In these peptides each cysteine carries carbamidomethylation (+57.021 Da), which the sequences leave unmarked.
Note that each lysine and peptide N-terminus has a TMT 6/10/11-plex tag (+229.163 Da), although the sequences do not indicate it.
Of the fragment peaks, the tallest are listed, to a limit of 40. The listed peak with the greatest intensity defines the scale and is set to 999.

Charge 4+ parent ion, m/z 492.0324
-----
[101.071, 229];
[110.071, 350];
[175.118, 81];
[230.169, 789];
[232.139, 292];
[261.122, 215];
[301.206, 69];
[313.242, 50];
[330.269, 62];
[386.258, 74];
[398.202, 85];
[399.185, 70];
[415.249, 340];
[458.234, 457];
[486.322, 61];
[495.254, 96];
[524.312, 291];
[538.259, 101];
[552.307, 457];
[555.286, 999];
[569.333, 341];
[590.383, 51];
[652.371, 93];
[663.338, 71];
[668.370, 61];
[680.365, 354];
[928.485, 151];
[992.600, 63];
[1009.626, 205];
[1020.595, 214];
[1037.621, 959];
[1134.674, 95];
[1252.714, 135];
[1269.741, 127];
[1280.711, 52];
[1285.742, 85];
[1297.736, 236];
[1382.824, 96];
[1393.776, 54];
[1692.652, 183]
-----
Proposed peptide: ANHQKPYIPPEGR [near certain, 99%]
Mods: only the fixed ones; Chemical formula: C83[13C]8H143N23[15N]2O23; Monoisotopic mass: 1964.0998 Da; Precursor mass error: +0.4 ppm; Intensity explained: 85%; Backbone bonds with an ion: 11 of 12; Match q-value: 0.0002; Protein's organism: Nematostella vectensis; Observed mass: 1964.100 Da
Fragment annotation: imm(Q) at 101.07, imm(H) at 110.07, y1 at 175.12, tag ion at 230.17, y2 at 232.14, int PY at 261.12, b1 at 301.21, b2 at 415.25, y4 at 458.23, int QK at 486.32, a3 at 524.31, y5-NH3 at 538.26, b3 at 552.31, y5 at 555.29, a4 at 652.37, b4-NH3 at 663.34, y6 at 668.37, b4 at 680.37, y8 at 928.49, a5 at 1009.63, b5-NH3 at 1020.60, b5 at 1037.62, b6 at 1134.67, a7 at 1269.74, b7-NH3 at 1280.71, y9 at 1285.74, b7 at 1297.74

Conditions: Organism(s): Nematostella vectensis. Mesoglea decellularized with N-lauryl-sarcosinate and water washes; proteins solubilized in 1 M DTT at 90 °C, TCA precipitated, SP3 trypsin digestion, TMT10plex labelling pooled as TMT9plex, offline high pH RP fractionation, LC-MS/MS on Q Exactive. Sample conditions: material: decellularized mesoglea (extracellular matrix). Peptides were generated by digestion with trypsin. For these measurements the instrument was Q Exactive.